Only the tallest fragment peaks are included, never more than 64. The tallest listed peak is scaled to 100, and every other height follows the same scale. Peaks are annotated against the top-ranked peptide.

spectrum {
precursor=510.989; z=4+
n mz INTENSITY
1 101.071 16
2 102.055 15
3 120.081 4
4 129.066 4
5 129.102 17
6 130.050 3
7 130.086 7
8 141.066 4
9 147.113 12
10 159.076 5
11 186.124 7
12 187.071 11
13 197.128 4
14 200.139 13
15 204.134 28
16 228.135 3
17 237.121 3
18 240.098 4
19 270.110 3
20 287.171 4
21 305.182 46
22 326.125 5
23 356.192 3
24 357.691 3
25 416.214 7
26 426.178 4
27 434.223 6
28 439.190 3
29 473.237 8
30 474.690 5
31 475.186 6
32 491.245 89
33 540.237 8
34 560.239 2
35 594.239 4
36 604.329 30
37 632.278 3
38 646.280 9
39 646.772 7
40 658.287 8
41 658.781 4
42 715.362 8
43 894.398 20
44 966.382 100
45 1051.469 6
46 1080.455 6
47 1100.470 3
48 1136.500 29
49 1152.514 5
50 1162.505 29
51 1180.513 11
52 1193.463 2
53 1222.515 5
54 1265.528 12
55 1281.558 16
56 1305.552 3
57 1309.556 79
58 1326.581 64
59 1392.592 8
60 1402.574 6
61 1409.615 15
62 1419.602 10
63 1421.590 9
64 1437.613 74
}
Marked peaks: 147.113: y1; 204.134: y2; 305.182: y3; 434.223: y4; 491.245: y5; 604.329: y6; 228.135: b2; 356.192: b3; 966.382: b8; 1180.513: b10; 1309.556: b11; 1437.613: b12; 129.102: y1-H2O; 130.086: y1-NH3; 186.124: y2-H2O; 287.171: y3-H2O; 416.214: y4-H2O; 473.237: y5-H2O; 237.121: y5-H2O(2+); 715.362: y7-NH3; 357.691: y7-H2O(2+); 1162.505: b10-H2O; 1419.602: b12-H2O; 200.139: a2; 1152.514: a10; 1281.558: a11; 1409.615: a12; 141.066: TG-H2O internal; 159.076: TG internal; 187.071: GE internal; 101.071: immonium Q; 102.055: immonium E
Best hit: NLQQEISDLTEQLGETGK with a calcium ion in place of two protons (+37.947 Da); the site is not settled [weak, 45%]; else NLQQEISDLTEQIGETGK, carrying a calcium ion in place of two protons (+37.947 Da) at an undetermined site [weak, 45%]
Mass alone cannot separate the I and L versions.
Measured neutral mass: 2039.927 Da

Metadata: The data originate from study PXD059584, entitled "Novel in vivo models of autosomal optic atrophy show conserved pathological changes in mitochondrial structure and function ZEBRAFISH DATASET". Sample organism: Danio rerio. Experimental condition: material: larval heads. The peptides come from proteins digested with trypsin. Mass spectrometer: Q Exactive. Processing: isotope clusters collapsed and converted to charge 1; other peaks left as measured.